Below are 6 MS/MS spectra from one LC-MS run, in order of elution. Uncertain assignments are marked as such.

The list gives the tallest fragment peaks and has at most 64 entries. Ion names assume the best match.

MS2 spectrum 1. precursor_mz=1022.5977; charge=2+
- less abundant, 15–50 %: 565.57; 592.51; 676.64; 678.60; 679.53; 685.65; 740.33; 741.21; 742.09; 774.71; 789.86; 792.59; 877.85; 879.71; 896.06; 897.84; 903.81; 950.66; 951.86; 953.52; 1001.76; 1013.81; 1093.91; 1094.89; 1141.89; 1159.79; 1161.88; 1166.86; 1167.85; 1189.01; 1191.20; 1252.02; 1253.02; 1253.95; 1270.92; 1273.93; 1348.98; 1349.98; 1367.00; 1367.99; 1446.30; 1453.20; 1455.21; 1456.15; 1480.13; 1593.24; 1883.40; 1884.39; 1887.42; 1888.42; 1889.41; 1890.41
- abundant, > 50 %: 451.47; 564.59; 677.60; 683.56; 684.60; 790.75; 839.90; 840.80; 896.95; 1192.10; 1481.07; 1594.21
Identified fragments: 451.47 = y(1)+ | 564.59 = y(2)+ | 677.60 = y(3)+ | 790.75 = y(4)+ | 877.85 = y(5)+ | 1093.91 = y(7)+ | 1252.02 = y(9)+ | 592.51 = b(3)+ | 679.53 = b(4)+ | 792.59 = b(5)+ | 879.71 = b(6)+ | 950.66 = b(7)+ | 1166.86 = b(9)+ | 1367.00 = b(11)+ | 565.57 = y(2)+ isotope | 678.60 = y(3)+ isotope | 1167.85 = b(9)+ isotope | 1253.02 = y(9)+ isotope
Top hit: (+304.21)-GTESLSASESLILK(+304.21) with an M+1 precursor
Confidence in the match: secure
Also possible: none close
Modifications: a TMTpro tag on the N-terminus and a TMTpro tag on K14 | Elemental formula: C77[13C]14H157N17[15N]4O30 | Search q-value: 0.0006 | Source protein: E3 ubiquitin-protein ligase MYCBP2 (MYCBP2, O75592)

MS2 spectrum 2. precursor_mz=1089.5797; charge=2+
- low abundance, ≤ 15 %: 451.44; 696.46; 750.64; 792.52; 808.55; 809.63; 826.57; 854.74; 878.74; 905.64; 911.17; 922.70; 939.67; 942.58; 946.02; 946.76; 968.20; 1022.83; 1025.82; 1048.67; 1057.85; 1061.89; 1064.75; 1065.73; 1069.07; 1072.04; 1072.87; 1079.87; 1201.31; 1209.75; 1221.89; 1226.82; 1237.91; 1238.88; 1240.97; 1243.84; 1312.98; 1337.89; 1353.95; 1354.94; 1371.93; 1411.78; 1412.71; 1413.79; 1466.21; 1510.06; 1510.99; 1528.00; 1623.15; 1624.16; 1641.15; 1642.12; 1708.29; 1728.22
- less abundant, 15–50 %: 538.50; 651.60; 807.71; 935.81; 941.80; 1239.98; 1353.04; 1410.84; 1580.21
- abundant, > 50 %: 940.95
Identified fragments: 451.44 = y(1)+ | 538.50 = y(2)+ | 651.60 = y(3)+ | 750.64 = y(4)+ | 807.71 = y(5)+ | 878.74 = y(6)+ | 935.81 = y(7)+ | 1022.83 = y(8)+ | 1079.87 = y(9)+ | 1239.98 = y(10)+ | 1353.04 = y(11)+ | 1466.21 = y(12)+ | 1580.21 = y(13)+ | 1708.29 = y(14)+ | 854.74 = y(14)++ | 968.20 = y(16)++ | 826.57 = b(7)+ | 939.67 = b(8)+ | 1243.84 = b(11)+ | 1371.93 = b(13)+ | 1528.00 = b(15)+ | 1641.15 = b(16)+ | 1728.22 = b(17)+ | 1061.89 = y(9)-H2O+ | 1221.89 = y(10)-H2O+ | 696.46 = b(6)-NH3+ | 809.63 = b(7)-NH3+ | 922.70 = b(8)-NH3+ | 1226.82 = b(11)-NH3+ | 1354.94 = b(13)-NH3+ | 1410.84 = b(14)-H2O+ | 1510.06 = b(15)-H2O+ | 1510.99 = b(15)-NH3+ | 1623.15 = b(16)-H2O+ | 1240.97 = y(10)+ isotope | 1411.78 = b(14)-H2O+ isotope | 1642.12 = b(16)+ isotope
Top hit: NENLQNLLC(+57.02)GSGAGVISK(+304.21)
Confidence in the match: secure
Also possible: none close
Modifications: carbamidomethylation on C9 and a TMTpro tag on K18 | Elemental formula: C85[13C]7H157N25[15N]2O31S | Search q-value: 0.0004 | Source protein: Mitochondrial thiamine pyrophosphate carrier (SLC25A19, Q9HC21)

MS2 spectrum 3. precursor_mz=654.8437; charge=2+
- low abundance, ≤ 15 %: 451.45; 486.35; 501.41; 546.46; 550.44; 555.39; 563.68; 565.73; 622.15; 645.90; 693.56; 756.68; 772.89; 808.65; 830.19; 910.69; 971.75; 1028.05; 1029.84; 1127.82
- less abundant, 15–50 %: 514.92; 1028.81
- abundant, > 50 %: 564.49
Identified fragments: 808.65 = b(4)+ | 971.75 = b(5)+ | 1028.81 = b(6)+ | 1127.82 = b(7)+ | 645.90 = precursor-H2O++ | 1029.84 = b(6)+ isotope
Top hit: (+304.21)-LQFDYGVY
Confidence in the match: probable
Also possible: none close
Modifications: a TMTpro tag on the N-terminus | Elemental formula: C57[13C]7H90N10[15N]2O17 | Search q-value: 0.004 | Source protein: UV radiation resistance-associated gene protein (UVRAG, Q9P2Y5)

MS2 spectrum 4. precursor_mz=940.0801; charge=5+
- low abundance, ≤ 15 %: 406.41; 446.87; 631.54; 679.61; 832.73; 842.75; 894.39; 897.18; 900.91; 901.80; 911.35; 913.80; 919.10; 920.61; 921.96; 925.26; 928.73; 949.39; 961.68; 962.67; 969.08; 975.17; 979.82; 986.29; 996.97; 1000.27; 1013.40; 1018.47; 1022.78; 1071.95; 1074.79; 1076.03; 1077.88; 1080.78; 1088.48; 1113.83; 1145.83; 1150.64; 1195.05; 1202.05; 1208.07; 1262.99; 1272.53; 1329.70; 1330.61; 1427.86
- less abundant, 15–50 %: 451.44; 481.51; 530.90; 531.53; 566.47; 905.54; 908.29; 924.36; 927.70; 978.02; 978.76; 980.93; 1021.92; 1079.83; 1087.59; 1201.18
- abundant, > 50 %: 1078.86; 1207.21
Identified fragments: 451.44 = y(1)+ | 566.47 = y(2)+ | 679.61 = y(3)+ | 842.75 = y(4)+ | 1427.86 = y(9)+ | 894.39 = y(13)++ | 1021.92 = y(16)++ | 1272.53 = y(21)++ | 406.41 = b(1)+ | 631.54 = b(3)+ | 1078.86 = b(7)+ | 961.68 = b(6)-H2O+ | 1079.83 = b(7)+ isotope
Top hit: (+304.21)-TPQNFSVPSPGPLNTPVNPSSVMSPAGSSQAEEQQYLDK(+304.21) with an M+2 precursor
Confidence in the match: favoured
Also possible: none close

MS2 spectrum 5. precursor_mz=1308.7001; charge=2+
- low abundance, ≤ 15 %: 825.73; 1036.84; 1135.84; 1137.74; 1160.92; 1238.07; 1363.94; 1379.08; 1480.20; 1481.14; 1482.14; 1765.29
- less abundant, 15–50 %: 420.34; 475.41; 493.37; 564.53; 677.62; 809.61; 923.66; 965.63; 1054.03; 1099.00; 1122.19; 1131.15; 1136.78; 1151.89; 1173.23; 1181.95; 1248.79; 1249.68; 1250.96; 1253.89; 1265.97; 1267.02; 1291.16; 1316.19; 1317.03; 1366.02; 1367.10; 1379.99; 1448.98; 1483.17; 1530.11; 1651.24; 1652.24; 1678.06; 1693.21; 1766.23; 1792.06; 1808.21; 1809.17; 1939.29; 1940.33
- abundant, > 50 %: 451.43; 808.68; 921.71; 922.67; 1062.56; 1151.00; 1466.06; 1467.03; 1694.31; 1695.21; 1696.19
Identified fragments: no assignments
Top hit: unknown

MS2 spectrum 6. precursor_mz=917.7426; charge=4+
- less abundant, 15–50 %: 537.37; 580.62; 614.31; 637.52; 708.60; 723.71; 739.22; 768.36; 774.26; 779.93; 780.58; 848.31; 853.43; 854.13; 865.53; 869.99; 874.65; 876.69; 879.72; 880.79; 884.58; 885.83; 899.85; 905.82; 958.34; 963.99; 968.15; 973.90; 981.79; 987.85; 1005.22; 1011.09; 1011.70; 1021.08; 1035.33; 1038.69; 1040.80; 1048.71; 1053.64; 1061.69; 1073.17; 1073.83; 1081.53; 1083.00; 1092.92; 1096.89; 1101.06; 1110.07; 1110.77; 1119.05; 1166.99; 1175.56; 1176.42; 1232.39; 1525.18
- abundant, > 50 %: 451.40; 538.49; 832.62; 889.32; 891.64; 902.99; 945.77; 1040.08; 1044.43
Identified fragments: 451.40 = y(1)+ | 538.49 = y(2)+ | 637.52 = y(3)+ | 708.60 = y(4)+ | 902.99 = y(15)++ | 832.62 = b(5)+ | 945.77 = b(6)+ | 723.71 = b(10)++ | 779.93 = b(11)++ | 889.32 = b(13)++ | 1040.08 = b(16)++ | 1119.05 = b(18)++ | 1175.56 = b(19)++ | 874.65 = y(6)-H2O+
Top hit: (+304.21)-EVEAVIPDHC(+47.98)IFASNTSALPISEIAAVSK(+304.21)
Confidence in the match: favoured
Also possible: none close

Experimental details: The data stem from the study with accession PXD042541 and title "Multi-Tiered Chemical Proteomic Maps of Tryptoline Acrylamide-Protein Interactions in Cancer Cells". organism=Homo sapiens. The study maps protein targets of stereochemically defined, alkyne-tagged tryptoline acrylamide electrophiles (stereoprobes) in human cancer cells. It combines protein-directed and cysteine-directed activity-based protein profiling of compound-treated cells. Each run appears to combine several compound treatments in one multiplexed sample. The sample: strain: Ramos; material: cells. Protein digestion was performed with trypsin. Fragmentation method: CID. The fragment scans are low resolution (about ±0.5 m/z).